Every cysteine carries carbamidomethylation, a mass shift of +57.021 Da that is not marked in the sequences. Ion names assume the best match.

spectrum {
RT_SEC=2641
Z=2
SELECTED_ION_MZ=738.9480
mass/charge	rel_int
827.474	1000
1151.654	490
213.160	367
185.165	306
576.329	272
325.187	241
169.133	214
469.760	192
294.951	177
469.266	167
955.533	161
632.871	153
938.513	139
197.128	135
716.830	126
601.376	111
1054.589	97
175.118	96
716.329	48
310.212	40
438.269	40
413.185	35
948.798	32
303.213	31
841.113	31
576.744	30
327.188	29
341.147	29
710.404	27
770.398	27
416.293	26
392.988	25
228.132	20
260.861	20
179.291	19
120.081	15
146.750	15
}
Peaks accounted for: int PV-CO (169.13) | y1 (175.12) | a2 (185.17) | int PV (197.13) | b2 (213.16) | int VQ (228.13) | y2 (303.21) | int VLP (310.21) | int PVQ (325.19) | int PEN (341.15) | y3 (416.29) | int LPVQ (438.27) | y8-H2O 2+ (469.27) | y8-NH3 2+ (469.76) | y10 2+ (576.33) | y5 (601.38) | y11 2+ (632.87) | y7 (827.47) | y8-NH3 (938.51) | y8 (955.53) | y9 (1054.59) | y10 (1151.65)
Matches:
1. LVLPVQPENALKR (confidence 99%)
PTMs: none
Calculated mass: 1475.8824 Da
Intensity explained: 87%
Backbone bonds with an ion: 9 of 12
Protein match: Torsin-1A-interacting protein 1 (TOR1AIP1, Q5JTV8)
Organism: Homo sapiens
Measured neutral mass: 1475.881 Da
Residues the ladder does not order: L1-V2, P7-E8, N9-A10

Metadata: The sample under study is from Homo sapiens. The peptide ions were fragmented by HCD.